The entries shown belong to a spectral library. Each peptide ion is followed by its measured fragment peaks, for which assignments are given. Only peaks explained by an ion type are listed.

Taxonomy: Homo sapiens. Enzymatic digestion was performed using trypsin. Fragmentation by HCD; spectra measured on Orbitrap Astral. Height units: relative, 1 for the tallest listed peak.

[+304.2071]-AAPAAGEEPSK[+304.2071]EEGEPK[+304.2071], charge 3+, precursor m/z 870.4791
169.097, 0.11 internal AP;
305.213, 0.20 tag ion;
376.250, 0.44 b1;
447.288, 0.57 b2;
451.324, 0.17 y1;
548.372, 1.00 y2;
615.379, 0.13 b4;
686.418, 0.12 b5;
712.917, 0.07 y7²⁺;
734.440, 0.08 y4;
804.954, 0.24 y9²⁺;
863.478, 0.08 y5;
998.035, 0.08 y13²⁺;
1001.524, 0.10 b8
ID confidence: near certain

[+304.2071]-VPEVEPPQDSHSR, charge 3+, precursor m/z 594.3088
110.071, 0.07 H immonium;
175.119, 0.10 y1;
305.213, 0.12 tag ion;
376.286, 0.16 a1;
399.207, 0.05 y3;
404.282, 1.00 b1;
413.693, 0.27 y7²⁺;
462.219, 0.35 y8²⁺;
486.241, 0.27 y4;
601.266, 0.16 y5;
630.380, 0.36 b3;
712.295, 0.05 y6-NH3;
729.326, 0.12 y6;
729.448, 0.12 b4;
826.376, 0.33 y7;
830.493, 0.06 a5;
858.493, 0.18 b5;
923.426, 0.36 y8
ID confidence: near certain

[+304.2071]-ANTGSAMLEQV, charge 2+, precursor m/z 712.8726
305.213, 0.26 tag ion;
376.251, 0.42 b1;
648.360, 0.43 b4;
717.385, 0.36 b5-H2O;
735.392, 1.00 b5;
778.435, 0.49 a6;
806.433, 0.68 b6;
937.465, 0.47 b7
ID confidence: near certain